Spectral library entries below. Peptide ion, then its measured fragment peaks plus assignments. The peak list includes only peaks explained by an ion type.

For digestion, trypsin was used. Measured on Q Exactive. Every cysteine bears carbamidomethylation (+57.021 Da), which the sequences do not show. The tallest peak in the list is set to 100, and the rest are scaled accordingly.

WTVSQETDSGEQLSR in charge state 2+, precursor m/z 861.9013
159.092 ... 57 = imm(W)
173.129 ... 15 = TV-CO internal
175.119 ... 16 = y1
187.108 ... 7 = VS internal
201.124 ... 9 = TV internal
216.098 ... 18 = SQ internal
240.098 ... 2 = QE-H2O internal
258.108 ... 7 = QE internal
260.139 ... 24 = a2
262.151 ... 25 = y2
270.124 ... 100 = b2-H2O
270.145 ... 2 = TVS-H2O internal
288.134 ... 43 = b2
288.156 ... 2 = TVS internal
297.155 ... 2 = VSQ-H2O internal
315.166 ... 2 = VSQ internal
327.130 ... 2 = SQE-H2O internal
345.141 ... 8 = SQE internal
369.192 ... 38 = b3-H2O
375.236 ... 13 = y3
387.203 ... 3 = b3
416.214 ... 2 = TVSQ internal
444.209 ... 2 = VSQE internal
456.224 ... 6 = b4-H2O
474.234 ... 7 = b4
486.267 ... 2 = y4-NH3
503.294 ... 20 = y4
584.283 ... 2 = b5-H2O
632.336 ... 6 = y5
689.358 ... 22 = y6
731.334 ... 1 = b6
758.378 ... 1 = y7-H2O
776.391 ... 52 = y7
873.407 ... 2 = y8-H2O
874.395 ... 1 = y8-NH3
891.417 ... 28 = y8
974.453 ... 2 = y9-H2O
992.465 ... 68 = y9
1103.497 ... 12 = y10-H2O
1121.507 ... 59 = y10
1231.553 ... 5 = y11-H2O
1232.542 ... 12 = y11-NH3
1249.567 ... 23 = y11
1318.585 ... 10 = y12-H2O
1336.599 ... 91 = y12
1418.647 ... 2 = y13-NH3
1435.666 ... 32 = y13
1536.718 ... 8 = y14
Estimated probability: 99%

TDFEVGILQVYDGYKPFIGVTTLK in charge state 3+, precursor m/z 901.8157
189.087 ... 23 = a2
199.072 ... 6 = b2-H2O
217.083 ... 89 = b2
258.146 ... 8 = GVT internal
260.197 ... 10 = y2
270.181 ... 7 = VGI internal
284.198 ... 24 = GIL internal
341.219 ... 20 = LQV internal
346.140 ... 10 = b3-H2O
361.245 ... 9 = y3
364.151 ... 68 = b3
376.188 ... 10 = FEV internal
383.266 ... 8 = VGIL internal
392.145 ... 22 = DFE internal
399.224 ... 8 = EVGI internal
412.257 ... 10 = GILQ internal
462.292 ... 25 = y4
465.199 ... 20 = a4
475.182 ... 7 = b4-H2O
493.193 ... 58 = b4
514.304 ... 8 = PFIGV internal
618.384 ... 22 = y6
649.285 ... 10 = b6
975.589 ... 100 = y9
1323.766 ... 24 = y12
1324.769 ... 26 = y12 M+1
1438.791 ... 12 = y13
1601.855 ... 36 = y14
Estimated probability: 99%

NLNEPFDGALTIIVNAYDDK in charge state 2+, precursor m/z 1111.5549
200.140 ... 69 = a2
216.098 ... 12 = NE-CO internal
226.082 ... 46 = NE-H2O internal
228.134 ... 100 = b2
244.093 ... 50 = NE internal
342.177 ... 15 = b3
357.177 ... 16 = LNE internal
360.155 ... 22 = PFD internal
454.193 ... 16 = b4-NH3
471.219 ... 39 = b4
488.216 ... 13 = NEPF internal
540.230 ... 18 = y4
611.268 ... 20 = y5
725.309 ... 56 = y6
824.378 ... 15 = y7
937.460 ... 50 = y8
1050.547 ... 15 = y9
1151.590 ... 57 = y10
1751.880 ... 50 = y16
Estimated probability: 99%

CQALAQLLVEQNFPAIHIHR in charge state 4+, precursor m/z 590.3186
175.119 ... 42 = y1
312.178 ... 14 = y2
360.134 ... 40 = b3
425.262 ... 13 = y3
473.218 ... 18 = b4
544.255 ... 11 = b5
562.320 ... 20 = y4
672.313 ... 21 = b6
785.398 ... 19 = b7
843.496 ... 100 = y7
990.562 ... 18 = y8
Estimated probability: 99%